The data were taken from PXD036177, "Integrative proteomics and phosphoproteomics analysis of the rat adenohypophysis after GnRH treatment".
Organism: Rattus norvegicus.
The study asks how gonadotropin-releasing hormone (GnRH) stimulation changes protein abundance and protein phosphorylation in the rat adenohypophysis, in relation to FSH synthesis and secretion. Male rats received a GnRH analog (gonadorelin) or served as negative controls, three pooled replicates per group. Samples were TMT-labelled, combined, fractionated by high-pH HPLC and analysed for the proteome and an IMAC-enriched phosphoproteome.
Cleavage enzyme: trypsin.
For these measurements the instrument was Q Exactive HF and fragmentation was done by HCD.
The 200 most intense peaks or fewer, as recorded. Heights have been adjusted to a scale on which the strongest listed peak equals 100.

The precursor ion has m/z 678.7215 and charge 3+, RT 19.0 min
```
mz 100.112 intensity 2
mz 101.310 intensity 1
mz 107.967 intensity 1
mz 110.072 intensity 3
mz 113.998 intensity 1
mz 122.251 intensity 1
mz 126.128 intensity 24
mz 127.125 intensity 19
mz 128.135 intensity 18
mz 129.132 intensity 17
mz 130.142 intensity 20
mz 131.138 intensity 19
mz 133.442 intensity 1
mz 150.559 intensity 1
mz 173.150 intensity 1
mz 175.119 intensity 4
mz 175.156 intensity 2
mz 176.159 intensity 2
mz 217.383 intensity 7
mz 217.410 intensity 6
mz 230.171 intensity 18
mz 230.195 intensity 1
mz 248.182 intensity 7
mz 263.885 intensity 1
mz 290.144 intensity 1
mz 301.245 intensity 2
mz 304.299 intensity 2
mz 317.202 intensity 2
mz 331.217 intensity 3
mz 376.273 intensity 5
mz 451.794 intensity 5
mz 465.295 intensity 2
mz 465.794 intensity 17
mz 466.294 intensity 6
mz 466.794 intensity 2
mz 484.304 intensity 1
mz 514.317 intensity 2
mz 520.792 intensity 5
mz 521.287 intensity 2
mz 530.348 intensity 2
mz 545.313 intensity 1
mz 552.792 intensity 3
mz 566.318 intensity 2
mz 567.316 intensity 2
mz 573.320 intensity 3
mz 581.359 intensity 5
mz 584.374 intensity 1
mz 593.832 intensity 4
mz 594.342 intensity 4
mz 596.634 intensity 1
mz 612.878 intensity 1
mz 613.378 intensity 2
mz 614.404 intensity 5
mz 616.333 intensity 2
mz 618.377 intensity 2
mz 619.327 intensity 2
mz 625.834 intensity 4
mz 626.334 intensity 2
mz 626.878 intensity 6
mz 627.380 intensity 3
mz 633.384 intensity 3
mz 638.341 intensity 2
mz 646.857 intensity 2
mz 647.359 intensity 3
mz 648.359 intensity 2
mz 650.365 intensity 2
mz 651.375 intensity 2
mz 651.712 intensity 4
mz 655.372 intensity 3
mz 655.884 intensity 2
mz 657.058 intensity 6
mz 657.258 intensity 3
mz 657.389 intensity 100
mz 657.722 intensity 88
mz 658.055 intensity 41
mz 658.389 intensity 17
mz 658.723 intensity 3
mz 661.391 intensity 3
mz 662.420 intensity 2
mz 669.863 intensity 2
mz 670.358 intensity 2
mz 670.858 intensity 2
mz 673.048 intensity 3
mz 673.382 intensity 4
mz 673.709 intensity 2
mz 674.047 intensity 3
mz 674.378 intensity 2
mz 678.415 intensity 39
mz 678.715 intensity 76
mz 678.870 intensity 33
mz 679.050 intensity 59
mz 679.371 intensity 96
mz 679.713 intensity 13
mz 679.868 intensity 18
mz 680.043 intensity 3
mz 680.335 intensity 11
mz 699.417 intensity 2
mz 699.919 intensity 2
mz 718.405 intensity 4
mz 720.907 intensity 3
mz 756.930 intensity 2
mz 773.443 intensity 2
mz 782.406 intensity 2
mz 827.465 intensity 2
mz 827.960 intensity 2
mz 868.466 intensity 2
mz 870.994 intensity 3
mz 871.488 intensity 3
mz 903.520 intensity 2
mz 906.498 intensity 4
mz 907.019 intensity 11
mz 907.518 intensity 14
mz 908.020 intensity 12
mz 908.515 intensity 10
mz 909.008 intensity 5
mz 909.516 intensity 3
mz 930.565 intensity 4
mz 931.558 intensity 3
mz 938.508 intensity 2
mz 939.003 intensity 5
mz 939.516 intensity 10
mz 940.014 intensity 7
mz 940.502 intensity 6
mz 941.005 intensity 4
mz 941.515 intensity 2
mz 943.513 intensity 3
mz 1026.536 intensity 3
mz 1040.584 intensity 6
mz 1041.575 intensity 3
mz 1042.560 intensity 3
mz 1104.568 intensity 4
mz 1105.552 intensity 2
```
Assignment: (+229.16)-SQQK(+229.16)PPQGMAM(+15.99)K(+229.16)
P(correct): 65%
Matched peaks:
657.389 → parent-CH4SO+++
657.722 → parent-CH4SO+++ M+1
678.715 → parent+++
679.050 → parent+++ M+1
658.055 → parent-CH4SO+++ M+2
126.128 → reporter ion
130.142 → reporter ion
127.125 → reporter ion
131.138 → reporter ion
230.171 → intact tag
128.135 → reporter ion
658.389 → parent-CH4SO+++ M+3
465.794 → b4++
129.132 → reporter ion
626.878 → b7++
466.294 → b4++ M+1
376.273 → y1
520.792 → y8-CH4SO++
673.382 → parent-NH3+++ M+1
1104.568 → y8
930.565 → b4
594.342 → y3
718.405 → y5-CH4SO
573.320 → b3
627.380 → b7++ M+1
552.792 → y8++
720.907 → b9++
655.372 → b8++
673.048 → parent-NH3+++
661.391 → y4-CH4SO
782.406 → y5
317.202 → b1
530.348 → y3-CH4SO
466.794 → b4++ M+2
514.317 → b5++
646.857 → b8-NH3++
545.313 → a3